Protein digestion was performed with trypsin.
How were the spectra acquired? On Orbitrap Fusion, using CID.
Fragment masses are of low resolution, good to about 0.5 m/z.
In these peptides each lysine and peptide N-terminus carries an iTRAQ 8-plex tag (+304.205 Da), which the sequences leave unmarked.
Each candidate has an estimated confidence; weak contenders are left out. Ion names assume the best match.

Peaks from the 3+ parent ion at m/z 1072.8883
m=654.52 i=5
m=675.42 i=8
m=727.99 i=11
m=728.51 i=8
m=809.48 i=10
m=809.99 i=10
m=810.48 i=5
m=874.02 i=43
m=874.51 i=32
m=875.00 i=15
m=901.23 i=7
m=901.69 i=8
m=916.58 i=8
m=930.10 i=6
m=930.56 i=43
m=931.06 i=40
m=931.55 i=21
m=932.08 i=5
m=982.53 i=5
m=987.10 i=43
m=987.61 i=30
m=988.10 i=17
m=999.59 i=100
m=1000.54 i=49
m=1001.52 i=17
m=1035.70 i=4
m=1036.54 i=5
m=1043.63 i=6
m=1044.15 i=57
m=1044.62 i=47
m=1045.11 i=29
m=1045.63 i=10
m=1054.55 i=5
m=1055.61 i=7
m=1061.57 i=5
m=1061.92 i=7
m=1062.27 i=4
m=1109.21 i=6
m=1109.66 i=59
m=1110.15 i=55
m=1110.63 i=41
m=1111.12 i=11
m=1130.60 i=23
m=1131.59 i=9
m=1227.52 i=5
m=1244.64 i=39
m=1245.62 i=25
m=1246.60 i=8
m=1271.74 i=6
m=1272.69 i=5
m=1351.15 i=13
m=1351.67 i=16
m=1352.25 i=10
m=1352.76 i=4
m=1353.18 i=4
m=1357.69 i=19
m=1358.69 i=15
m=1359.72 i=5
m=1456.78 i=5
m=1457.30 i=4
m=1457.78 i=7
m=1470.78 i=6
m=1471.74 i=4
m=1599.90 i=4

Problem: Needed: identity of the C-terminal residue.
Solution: Arginine, i.e. R.

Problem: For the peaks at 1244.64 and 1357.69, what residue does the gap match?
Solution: Observed difference: 113.05. Matching residue: leucine or isoleucine (L/I). Residue mass: 113.08.

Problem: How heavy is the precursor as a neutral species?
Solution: Take the m/z, subtract 1.00728, multiply what remains by 3, and you get 3215.643 Da.

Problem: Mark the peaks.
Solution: y(5) at 675.42, y(8) at 999.59, y(9) at 1130.60, y(10) at 1244.64, y(11) at 1357.69, y(12) at 1470.78, b(6)++ at 654.52, b(7)++ at 727.99, b(8)++ at 809.48, b(9)++ at 874.02, b(10)++ at 930.56, b(11)++ at 987.10, b(12)++ at 1044.15, b(13)++ at 1109.66, b(16)++ at 1271.74, b(19)++ at 1457.78, y(8) isotope at 1000.54, y(9) isotope at 1131.59, y(10) isotope at 1245.62, y(11) isotope at 1358.69, y(12) isotope at 1471.74

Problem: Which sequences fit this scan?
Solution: {"KEQQNAFYEILNMPNLNEEQR": 0.99}